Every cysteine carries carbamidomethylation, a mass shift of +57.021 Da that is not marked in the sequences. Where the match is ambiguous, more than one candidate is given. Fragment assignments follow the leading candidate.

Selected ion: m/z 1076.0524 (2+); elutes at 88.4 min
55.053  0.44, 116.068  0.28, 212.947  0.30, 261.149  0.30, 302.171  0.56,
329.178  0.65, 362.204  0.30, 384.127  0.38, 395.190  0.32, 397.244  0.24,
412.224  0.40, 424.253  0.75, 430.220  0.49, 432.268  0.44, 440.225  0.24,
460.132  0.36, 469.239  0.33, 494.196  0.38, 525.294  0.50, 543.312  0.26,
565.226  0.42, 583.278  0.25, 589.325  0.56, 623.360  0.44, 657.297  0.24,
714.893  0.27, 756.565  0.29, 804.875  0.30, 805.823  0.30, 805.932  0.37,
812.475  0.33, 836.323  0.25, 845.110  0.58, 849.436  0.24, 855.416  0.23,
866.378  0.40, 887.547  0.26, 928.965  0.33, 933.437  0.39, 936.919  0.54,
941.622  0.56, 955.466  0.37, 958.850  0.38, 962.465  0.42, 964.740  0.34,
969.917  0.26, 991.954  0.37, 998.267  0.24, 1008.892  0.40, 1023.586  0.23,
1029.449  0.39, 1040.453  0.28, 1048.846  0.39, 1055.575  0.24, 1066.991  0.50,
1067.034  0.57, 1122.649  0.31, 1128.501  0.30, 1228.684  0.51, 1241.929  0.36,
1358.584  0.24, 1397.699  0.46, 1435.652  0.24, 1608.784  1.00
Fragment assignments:
1608.784  y(15)
424.253  b(4)-H2O
329.178  b(3)
1067.034  parent-H2O 2+
302.171  internal SLT
525.294  b(5)-H2O
1397.699  y(13)
866.378  y(8)
1029.449  y(9)
955.466  y(18) 2+
1122.649  b(11)
362.204  internal VVY
1128.501  y(10)
543.312  b(5)
1023.586  b(10)
855.416  y(16) 2+
Best match: IQSLTPNIGVVYSGMGPDFR [90%]
Modified residues: none
Precursor mass error: +3.4 ppm
Backbone bonds with an ion: 8 of 19
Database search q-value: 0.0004
Neutral mass: 2150.090 Da
Residues the ladder does not order: I1-Q2, P6-N7, I8-V10, S13-R20

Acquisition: Taxon: Morus alba. Conditions of this sample: material: suspension culture cells; extract: total protein, phenol extraction, tryptic digest. Digestion: trypsin. Spectra were recorded on 6550 iFunnel Q-TOF LC/MS using CID fragmentation.